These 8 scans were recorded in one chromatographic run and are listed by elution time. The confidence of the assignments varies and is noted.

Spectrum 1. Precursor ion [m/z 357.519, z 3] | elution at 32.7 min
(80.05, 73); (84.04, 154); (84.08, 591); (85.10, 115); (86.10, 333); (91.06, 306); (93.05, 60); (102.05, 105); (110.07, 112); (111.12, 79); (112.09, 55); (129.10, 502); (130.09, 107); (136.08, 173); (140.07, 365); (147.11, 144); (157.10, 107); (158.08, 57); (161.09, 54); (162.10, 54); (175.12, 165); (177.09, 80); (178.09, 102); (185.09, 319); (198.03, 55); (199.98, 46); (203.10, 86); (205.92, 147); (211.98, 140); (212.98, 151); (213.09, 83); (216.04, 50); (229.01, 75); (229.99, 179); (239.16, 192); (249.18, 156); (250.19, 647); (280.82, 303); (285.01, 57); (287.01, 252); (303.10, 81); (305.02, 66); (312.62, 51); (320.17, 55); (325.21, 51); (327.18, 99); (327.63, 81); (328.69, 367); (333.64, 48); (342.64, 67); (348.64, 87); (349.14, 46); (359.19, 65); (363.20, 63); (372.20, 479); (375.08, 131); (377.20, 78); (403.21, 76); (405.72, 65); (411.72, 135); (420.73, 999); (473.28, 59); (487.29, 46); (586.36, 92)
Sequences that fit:
1) ETPSPRPMR (90%)
Bonds covered: 5 of 8; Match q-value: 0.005; Protein's organism: Homo sapiens
Fragment matches:
175.12  y1
403.21  y3
328.69  y5²⁺
372.20  y6²⁺
420.73  y7²⁺
280.82  y7³⁺
320.17  y5-NH3²⁺
363.20  y6-H2O²⁺
411.72  y7-H2O²⁺
213.09  b2-H2O
102.05  a1
203.10  a2
84.04  E-H2O immonium
112.09  R-NH3 immonium

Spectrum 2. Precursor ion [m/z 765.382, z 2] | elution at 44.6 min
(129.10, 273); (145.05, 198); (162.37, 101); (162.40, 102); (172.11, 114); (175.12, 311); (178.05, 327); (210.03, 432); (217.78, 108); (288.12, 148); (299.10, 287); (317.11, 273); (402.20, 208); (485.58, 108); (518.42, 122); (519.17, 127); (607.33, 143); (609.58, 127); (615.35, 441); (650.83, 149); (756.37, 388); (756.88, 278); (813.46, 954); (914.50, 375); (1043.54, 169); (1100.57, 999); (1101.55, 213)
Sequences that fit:
1) GGDSIGETPTPGASKR (90%)
Bonds covered: 7 of 15; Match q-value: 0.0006
Fragment matches:
175.12  y1
615.35  y6
813.46  y8
914.50  y9
1043.54  y10
1100.57  y11
607.33  y12²⁺
317.11  b4
299.10  b4-H2O
756.37  precursor-H2O²⁺
756.88  precursor-NH3²⁺
288.12  internal GET

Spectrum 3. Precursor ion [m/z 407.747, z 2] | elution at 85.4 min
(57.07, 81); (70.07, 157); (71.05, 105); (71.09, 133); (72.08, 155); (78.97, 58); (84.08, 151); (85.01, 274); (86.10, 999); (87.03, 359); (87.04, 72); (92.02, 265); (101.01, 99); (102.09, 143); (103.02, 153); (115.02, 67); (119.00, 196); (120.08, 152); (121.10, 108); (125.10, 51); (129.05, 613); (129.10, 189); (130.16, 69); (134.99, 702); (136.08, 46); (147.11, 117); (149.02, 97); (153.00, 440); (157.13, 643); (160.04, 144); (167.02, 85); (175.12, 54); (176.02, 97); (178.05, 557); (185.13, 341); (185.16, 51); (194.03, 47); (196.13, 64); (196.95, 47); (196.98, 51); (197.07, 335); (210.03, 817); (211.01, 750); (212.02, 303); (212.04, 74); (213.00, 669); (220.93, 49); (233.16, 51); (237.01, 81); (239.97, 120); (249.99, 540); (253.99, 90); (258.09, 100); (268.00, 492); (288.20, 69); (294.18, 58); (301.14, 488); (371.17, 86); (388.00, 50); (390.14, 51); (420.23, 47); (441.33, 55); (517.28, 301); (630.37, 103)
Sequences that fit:
1) AILPC[+57.0215]IK (20%)
2) AIIPC[+57.0215]IK (20%)
Leucine and isoleucine cannot be told apart here.
Fragment matches, taking the likeliest candidate:
147.11  y1
420.23  y3
517.28  y4
630.37  y5
185.13  b2
129.10  y1-H2O
157.13  a2
70.07  P immonium
84.08  K-NH3 immonium
86.10  L/I immonium

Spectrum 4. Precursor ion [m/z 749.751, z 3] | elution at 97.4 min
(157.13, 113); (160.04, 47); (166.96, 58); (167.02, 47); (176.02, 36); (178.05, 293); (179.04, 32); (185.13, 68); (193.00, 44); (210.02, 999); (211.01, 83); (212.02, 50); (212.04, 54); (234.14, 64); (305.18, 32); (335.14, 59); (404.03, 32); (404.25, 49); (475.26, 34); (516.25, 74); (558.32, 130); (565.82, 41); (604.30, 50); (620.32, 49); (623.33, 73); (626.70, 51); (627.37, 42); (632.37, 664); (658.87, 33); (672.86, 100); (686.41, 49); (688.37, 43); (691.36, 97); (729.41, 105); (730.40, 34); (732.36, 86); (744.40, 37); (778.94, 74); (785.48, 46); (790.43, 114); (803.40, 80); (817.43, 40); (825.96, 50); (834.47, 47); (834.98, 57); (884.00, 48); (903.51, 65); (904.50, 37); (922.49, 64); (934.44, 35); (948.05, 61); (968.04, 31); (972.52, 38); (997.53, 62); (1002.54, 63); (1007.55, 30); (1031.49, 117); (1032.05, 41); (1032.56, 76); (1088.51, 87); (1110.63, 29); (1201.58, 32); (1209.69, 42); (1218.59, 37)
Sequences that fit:
1) AIEAFREGKKDVLVATDVASK (99%)
Bonds covered: 13 of 20; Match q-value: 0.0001
Fragment matches:
234.14  y2
305.18  y3
404.25  y4
620.32  y6
691.36  y7
790.43  y8
903.51  y9
1032.05  y19²⁺
185.13  b2
688.37  b6
817.43  b7
1002.54  b9
565.82  b10²⁺
623.33  b11²⁺
672.86  b12²⁺
729.41  b13²⁺
778.94  b14²⁺
922.49  b17²⁺
1007.55  b19²⁺
157.13  a2
1032.56  y19²⁺ 13C

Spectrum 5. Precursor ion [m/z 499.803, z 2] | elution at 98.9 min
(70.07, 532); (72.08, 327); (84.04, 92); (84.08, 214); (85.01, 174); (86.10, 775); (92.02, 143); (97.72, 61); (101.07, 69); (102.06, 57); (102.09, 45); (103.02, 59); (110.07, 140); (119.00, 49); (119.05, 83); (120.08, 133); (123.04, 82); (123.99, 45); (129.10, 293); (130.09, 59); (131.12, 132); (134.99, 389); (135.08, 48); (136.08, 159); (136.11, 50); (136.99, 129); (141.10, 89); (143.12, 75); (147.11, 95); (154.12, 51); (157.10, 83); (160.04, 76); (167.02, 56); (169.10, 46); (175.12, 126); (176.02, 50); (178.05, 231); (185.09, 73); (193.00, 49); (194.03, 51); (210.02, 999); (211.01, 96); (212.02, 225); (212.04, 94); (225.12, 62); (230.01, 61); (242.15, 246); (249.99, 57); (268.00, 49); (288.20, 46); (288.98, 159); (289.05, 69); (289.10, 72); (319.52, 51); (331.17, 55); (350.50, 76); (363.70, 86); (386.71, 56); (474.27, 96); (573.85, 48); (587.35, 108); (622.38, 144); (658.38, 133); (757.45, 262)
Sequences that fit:
1) LQVALGELR (90%)
Bonds covered: 6 of 8; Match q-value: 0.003; Protein's organism: Homo sapiens
Fragment matches:
175.12  y1
288.20  y2
474.27  y4
587.35  y5
658.38  y6
757.45  y7
242.15  b2
225.12  b2-NH3
72.08  V immonium
84.04  E-H2O immonium
86.10  L/I immonium
101.07  Q immonium
102.06  E immonium

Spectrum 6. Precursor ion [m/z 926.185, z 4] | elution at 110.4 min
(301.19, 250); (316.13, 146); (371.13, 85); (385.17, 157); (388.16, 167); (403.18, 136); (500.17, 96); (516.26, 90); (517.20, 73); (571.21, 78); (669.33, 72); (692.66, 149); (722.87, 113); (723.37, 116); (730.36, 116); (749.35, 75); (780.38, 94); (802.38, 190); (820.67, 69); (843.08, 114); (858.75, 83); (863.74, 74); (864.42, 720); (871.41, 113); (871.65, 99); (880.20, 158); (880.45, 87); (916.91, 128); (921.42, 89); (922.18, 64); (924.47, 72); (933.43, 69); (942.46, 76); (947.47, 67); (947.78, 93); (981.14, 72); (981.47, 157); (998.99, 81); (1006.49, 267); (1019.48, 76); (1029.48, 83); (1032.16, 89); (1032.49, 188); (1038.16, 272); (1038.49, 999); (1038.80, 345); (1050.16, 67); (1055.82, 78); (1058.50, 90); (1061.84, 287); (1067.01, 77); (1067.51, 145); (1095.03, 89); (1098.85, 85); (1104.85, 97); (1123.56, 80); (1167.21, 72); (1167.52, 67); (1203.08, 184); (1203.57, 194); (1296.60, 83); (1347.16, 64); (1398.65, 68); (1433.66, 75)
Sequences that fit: no confident match

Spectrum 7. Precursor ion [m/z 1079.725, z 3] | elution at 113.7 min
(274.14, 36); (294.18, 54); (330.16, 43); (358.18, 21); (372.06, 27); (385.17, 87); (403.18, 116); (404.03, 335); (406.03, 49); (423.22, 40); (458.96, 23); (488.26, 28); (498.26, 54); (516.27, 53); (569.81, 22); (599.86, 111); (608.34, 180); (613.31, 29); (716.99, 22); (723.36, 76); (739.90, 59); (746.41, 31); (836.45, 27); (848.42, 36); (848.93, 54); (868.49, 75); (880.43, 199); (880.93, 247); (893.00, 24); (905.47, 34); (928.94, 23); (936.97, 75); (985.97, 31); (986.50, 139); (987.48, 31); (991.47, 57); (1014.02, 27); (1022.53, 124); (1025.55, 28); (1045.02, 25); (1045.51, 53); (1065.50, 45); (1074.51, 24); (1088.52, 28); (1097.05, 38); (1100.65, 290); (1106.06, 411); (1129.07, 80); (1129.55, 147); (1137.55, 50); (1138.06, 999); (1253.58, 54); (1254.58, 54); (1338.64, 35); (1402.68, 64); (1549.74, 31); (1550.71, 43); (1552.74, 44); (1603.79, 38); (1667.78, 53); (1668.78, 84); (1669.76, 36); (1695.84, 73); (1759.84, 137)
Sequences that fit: none found

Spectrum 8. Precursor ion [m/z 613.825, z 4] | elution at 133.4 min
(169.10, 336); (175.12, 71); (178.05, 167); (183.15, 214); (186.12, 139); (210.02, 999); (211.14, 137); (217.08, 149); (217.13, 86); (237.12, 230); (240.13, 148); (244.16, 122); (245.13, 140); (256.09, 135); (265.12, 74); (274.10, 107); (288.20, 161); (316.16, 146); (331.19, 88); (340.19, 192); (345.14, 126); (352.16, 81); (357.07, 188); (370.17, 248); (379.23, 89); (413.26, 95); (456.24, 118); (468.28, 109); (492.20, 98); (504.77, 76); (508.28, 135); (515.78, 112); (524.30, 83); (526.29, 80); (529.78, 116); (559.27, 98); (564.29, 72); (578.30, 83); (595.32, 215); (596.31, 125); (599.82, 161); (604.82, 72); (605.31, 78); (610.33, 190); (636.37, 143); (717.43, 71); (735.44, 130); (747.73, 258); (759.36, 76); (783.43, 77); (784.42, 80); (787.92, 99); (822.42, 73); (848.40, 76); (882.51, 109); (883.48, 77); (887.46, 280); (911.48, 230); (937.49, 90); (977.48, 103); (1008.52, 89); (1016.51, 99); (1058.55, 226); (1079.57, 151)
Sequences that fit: no peptide assigned

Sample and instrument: The study covers Homo sapiens and Mus musculus. Protein cleavage by trypsin. Note that the instrument was Q Exactive.